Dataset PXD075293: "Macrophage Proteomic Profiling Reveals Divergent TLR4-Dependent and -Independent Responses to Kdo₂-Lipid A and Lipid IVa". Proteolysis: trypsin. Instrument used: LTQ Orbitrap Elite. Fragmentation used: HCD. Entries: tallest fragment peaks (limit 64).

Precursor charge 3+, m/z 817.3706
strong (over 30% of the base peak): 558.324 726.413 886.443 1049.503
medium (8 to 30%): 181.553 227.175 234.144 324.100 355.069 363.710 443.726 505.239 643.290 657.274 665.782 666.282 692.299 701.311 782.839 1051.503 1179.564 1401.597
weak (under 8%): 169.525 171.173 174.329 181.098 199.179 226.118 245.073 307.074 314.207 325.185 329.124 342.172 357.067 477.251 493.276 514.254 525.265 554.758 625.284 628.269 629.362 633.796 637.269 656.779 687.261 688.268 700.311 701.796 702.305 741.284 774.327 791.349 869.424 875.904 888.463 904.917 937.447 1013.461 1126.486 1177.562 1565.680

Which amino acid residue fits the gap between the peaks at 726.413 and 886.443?
The interval measures 160.030 and matches cysteine (C) with carbamidomethylation, residue mass 160.031.

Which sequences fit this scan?
LLDGDEGPNTGGM[Oxidation]GAYC[Carbamidomethyl]PAPQVSK
Reliability: high, 99%

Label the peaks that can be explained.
{"y2": 234.144, "y5": 558.324, "y6": 629.362, "y7": 726.413, "y7^2": 363.710, "y8": 886.443, "y8^2": 443.726, "y9": 1049.503, "y9^2": 525.265, "y11": 1177.562, "y17^2": 875.904, "b2": 227.175, "b5": 514.254, "b6": 643.290, "b7": 700.311, "b12": 1126.486, "b15": 1401.597, "y8-NH3": 869.424, "b6-H2O": 625.284, "a2": 199.179, "a3": 314.207, "internal-PQ": 226.118, "internal-YC[Carbamidomethyl]": 324.100, "internal-PQV": 325.185, "internal-PAPQV": 493.276}

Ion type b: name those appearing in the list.
b2, b5, b6, b7, b12 and b15.

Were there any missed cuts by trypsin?
No missed sites.